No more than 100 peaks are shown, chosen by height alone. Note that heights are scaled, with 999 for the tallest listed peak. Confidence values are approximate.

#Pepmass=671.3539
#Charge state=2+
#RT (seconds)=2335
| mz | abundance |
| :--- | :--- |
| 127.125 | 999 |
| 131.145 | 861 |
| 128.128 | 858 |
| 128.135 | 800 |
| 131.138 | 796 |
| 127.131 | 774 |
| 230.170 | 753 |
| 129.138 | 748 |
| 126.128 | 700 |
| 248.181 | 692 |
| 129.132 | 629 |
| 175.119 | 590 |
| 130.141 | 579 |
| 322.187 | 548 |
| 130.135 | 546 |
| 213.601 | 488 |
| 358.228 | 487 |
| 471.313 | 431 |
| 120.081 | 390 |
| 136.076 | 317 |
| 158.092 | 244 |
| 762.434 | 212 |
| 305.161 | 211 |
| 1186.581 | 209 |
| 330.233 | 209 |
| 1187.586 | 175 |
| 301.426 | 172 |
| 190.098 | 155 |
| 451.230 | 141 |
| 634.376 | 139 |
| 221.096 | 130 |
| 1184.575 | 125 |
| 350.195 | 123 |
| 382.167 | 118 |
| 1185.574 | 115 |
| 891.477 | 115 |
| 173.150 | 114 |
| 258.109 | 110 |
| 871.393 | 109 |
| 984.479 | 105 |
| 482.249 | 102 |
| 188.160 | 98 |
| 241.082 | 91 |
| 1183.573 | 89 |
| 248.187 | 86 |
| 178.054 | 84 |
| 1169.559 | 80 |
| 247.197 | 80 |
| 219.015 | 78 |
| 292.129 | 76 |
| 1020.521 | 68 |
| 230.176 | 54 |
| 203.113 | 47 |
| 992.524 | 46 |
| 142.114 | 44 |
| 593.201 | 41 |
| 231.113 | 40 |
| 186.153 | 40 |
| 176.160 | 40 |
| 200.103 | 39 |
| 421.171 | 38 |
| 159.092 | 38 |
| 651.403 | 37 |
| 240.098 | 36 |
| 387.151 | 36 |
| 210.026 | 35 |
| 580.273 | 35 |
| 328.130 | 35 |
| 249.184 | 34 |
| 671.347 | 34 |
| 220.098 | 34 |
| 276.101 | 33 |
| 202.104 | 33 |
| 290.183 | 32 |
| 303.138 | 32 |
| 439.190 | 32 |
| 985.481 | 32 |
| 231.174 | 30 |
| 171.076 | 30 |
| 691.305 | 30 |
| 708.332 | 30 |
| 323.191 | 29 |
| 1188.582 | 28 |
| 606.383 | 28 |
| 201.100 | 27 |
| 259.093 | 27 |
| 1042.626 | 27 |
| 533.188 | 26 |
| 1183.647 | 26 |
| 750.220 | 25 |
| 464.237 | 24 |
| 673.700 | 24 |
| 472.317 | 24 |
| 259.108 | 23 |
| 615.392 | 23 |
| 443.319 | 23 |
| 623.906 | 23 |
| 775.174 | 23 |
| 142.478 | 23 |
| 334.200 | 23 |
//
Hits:
  (tmt)-QLYQEEFR, probability 0.99
Formula: C58[13C]4H93N14[15N]O18
Backbone bonds with an ion: 7 of 7
Protein match: Ankyrin repeat domain-containing protein 26 (Ankrd26, Q811D2)
Precursor neutral mass: 1340.693 Da
Residues whose order the peaks leave open: none
Peak annotations: 127.125 [reporter ion], 131.145 [reporter ion], 128.128 [reporter ion], 128.135 [reporter ion], 131.138 [reporter ion], 127.131 [reporter ion], 230.170 [whole tag], 129.138 [reporter ion], 126.128 [reporter ion], 129.132 [reporter ion], 175.119 [y1], 130.141 [reporter ion], 322.187 [y2], 130.135 [reporter ion], 358.228 [b1], 471.313 [b2], 120.081 [immonium F], 136.076 [immonium Y], 158.092 [y1-NH3], 762.434 [b4], 305.161 [y2-NH3], 330.233 [a1], 451.230 [y3], 634.376 [b3], 891.477 [b5], 258.109 [internal QE], 871.393 [y6], 984.479 [y7], 241.082 [internal EE-H2O], 292.129 [internal YQ], 1020.521 [b6], 992.524 [a6], 421.171 [internal YQE], 240.098 [internal QE-H2O], 387.151 [internal QEE], 580.273 [y4], 985.481 [y7 iso1], 231.174 [whole tag iso1], 691.305 [y5-NH3], 708.332 [y5], 323.191 [y2 iso1], 606.383 [a3], 259.093 [internal EE], 472.317 [b2 iso1], 443.319 [a2]

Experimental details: Species: Mus musculus. Sample conditions: run type: fraction series; material: hippocampus; time: 12 months of age; extract: RIPA-insoluble fraction (8 M urea, 2% SDS); tmt mix: wild type and N40K transgenic; fraction: 35. The sample was digested using trypsin. Recorded with HCD fragmentation (instrument: Q Exactive HF).